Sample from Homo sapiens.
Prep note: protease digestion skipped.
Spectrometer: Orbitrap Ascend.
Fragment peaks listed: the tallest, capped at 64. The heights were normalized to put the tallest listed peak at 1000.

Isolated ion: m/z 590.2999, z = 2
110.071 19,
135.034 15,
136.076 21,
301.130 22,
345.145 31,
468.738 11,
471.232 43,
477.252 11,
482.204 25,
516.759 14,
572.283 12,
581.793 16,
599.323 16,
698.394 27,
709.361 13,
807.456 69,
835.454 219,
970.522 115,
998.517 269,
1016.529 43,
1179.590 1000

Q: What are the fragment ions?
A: {"345.145": "y2 +YY", "482.204": "y3 +H", "709.361": "y5 +KV", "471.232": "b4", "599.323": "b5 +K", "698.394": "b6 +V", "835.454": "b7 +H", "998.517": "b8 +Y", "807.456": "a7", "970.522": "a8", "1179.590": "parent", "110.071": "imm(H)", "136.076": "imm(Y)"}

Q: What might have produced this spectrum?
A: {"RAQDKVHYY": 0.99}